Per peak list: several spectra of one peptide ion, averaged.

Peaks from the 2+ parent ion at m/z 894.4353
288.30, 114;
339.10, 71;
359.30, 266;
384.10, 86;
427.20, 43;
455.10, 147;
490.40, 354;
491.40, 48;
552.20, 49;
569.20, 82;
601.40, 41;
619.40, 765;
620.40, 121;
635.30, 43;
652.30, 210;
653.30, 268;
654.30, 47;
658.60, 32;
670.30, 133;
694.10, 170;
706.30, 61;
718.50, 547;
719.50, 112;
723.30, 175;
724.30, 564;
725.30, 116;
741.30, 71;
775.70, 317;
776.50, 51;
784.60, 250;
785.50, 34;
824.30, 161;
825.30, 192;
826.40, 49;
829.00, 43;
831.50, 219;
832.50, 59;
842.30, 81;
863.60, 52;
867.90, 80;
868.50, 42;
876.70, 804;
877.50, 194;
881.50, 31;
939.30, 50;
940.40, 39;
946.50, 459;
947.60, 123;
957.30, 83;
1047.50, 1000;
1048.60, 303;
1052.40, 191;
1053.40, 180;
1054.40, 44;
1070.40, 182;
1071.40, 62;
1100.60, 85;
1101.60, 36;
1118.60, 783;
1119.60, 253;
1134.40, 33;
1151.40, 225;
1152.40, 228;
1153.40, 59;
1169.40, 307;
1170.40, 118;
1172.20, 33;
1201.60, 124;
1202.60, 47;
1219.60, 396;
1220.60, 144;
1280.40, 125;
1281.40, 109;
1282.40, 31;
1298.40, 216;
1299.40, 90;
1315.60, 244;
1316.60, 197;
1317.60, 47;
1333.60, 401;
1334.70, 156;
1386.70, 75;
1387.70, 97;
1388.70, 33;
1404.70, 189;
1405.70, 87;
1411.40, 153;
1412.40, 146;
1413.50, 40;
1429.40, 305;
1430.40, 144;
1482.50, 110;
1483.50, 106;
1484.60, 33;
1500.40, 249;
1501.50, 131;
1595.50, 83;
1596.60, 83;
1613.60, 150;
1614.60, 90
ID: GYYANTATDIVEMALR, probability 99%
Modified residues: none | Molecular formula: C78H122N20O26S | Calculated monoisotopic mass: 1786.8560 Da | Intensity explained: 78%
Peak annotations: 288.30 y2 +LR; 359.30 y3 +A; 490.40 y4 +M; 619.40 y5 +E; 718.50 y6 +V; 831.50 y7 +I; 946.50 y8 +D; 1047.50 y9 +T; 1118.60 y10 +A; 1219.60 y11 +T; 1333.60 y12 +N; 1404.70 y13 +A; 784.60 y14^2 +Y; 384.10 b3 +GYY; 455.10 b4 +A; 569.20 b5 +N; 670.30 b6 +T; 741.30 b7 +A; 842.30 b8 +T; 957.30 b9 +D; 1070.40 b10 +I; 1169.40 b11 +V; 1298.40 b12 +E; 1429.40 b13 +M; 1613.60 b15 +AL; 1100.60 y10-H2O; 1201.60 y11-H2O; 1315.60 y12-H2O; 1386.70 y13-H2O; 1387.70 y13-NH3; 552.20 b5-NH3; 652.30 b6-H2O; 653.30 b6-NH3; 723.30 b7-H2O; 724.30 b7-NH3; 824.30 b8-H2O; 825.30 b8-NH3; 939.30 b9-H2O; 1052.40 b10-H2O; 1151.40 b11-H2O; 1152.40 b11-NH3; 1482.50 b14-H2O; 427.20 a4; 491.40 y4 isotope; 620.40 y5 isotope; 654.30 b6-NH3 isotope; 719.50 y6 isotope; 725.30 b7-NH3 isotope; 826.40 b8-NH3 isotope; 832.50 y7 isotope; 947.60 y8 isotope; 1048.60 y9 isotope; 1071.40 b10 isotope; 1119.60 y10 isotope; 1153.40 b11-NH3 isotope; 1170.40 b11 isotope; 1220.60 y11 isotope; 1299.40 b12 isotope; 1316.60 y12-H2O isotope; 1334.70 y12 isotope; 1388.70 y13-NH3 isotope; 1405.70 y13 isotope; 1430.40 b13 isotope; 1483.50 b14-H2O isotope; 1614.60 b15 isotope

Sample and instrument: Sample source (organism): Gallus gallus. Peptide fragmentation: CID. Fragments were measured at unit resolution, so match them within 0.5 m/z.